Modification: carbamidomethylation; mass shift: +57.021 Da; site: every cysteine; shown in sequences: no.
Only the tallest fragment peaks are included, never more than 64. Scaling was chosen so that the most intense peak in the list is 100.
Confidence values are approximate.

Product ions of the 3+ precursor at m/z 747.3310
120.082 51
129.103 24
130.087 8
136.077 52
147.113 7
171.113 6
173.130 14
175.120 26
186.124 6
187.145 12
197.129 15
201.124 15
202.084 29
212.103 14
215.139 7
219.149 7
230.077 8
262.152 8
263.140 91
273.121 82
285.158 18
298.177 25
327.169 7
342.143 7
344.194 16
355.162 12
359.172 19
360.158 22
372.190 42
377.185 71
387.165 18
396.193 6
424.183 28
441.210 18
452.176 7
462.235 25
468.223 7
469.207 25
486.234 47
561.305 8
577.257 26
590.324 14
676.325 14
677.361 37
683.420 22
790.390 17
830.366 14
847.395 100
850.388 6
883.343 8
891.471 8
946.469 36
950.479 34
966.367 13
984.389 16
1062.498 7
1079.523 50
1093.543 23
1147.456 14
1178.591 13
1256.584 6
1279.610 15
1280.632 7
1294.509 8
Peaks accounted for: y1 (175.120); y2 (262.152); y4 (462.235); y5 (577.257); y6 (676.325); y8 (847.395); y9 (946.469); y10 (1093.543); y11 (1256.584); b8 (883.343); b9 (984.389); b10 (1147.456); b11 (1294.509); y8-NH3 (830.366); b9-H2O (966.367); immonium F (120.082); immonium Y (136.077)
Candidates, best first:
#1 GCHGDLNETYFVGNVDEASR [0.99]
PTMs: only the fixed ones | Elemental formula: C93H138N28O35S | Monoisotopic mass: 2238.9600 Da

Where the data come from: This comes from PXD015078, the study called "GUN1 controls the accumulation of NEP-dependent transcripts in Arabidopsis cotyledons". Derived from Arabidopsis thaliana. Sample conditions: strain: Col-0; genotype: wild type; material: seedlings (cotyledons); treatment: lincomycin; time: 6 days after sowing; extract: soluble protein fraction. Proteolytic enzyme: trypsin. These spectra were measured on Q Exactive.